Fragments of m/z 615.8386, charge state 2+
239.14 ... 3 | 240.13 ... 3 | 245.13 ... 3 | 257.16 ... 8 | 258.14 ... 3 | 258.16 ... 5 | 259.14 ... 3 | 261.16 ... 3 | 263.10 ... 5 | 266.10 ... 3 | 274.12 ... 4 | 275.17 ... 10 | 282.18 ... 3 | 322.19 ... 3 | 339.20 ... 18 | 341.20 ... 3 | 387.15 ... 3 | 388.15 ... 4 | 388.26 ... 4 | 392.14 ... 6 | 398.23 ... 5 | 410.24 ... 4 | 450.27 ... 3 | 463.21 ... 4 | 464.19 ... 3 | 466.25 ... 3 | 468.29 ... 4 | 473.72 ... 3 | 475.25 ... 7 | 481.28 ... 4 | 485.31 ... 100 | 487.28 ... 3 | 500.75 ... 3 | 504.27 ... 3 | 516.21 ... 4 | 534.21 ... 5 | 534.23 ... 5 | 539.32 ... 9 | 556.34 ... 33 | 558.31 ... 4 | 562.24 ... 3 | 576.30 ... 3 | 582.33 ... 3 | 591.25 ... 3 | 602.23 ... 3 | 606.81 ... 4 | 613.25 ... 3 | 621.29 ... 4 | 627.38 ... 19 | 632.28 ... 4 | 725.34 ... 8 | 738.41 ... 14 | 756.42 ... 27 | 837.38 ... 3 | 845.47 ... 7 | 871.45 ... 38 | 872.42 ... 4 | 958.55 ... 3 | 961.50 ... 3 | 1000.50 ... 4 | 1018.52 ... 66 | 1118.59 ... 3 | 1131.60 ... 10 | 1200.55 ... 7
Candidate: VIFDEAAPIQK - confident, 99%
Mods: none
Chemical formula: C57H91N13O17
Monoisotopic mass: 1229.6656 Da
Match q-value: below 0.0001
Protein: LOW QUALITY PROTEIN: apolipoprotein Bb, tandem duplicate 1 (apobb.1, A0A6P6RLQ1)
Order not shown by the fragments: Q10-K11
Fragment matches: y_2-H2O at 257.16; y_2-NH3 at 258.14; FD internal at 263.10; y_2 at 275.17; API internal at 282.18; PIQ internal at 339.20; DEAA internal at 387.15; y_3 at 388.26; APIQ internal at 410.24; y_4-NH3 at 468.29; b_4 at 475.25; y_4 at 485.31; y_9-H2O²⁺ at 500.75; y_5-NH3 at 539.32; y_5 at 556.34; y_6 at 627.38; y_7-H2O at 738.41; y_7 at 756.42; y_8 at 871.45; y_9-H2O at 1000.50; y_9 at 1018.52; y_10 at 1131.60

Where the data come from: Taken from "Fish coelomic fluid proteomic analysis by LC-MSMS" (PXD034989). Digestion enzyme: trypsin. The mass spectrometer was timsTOF Pro.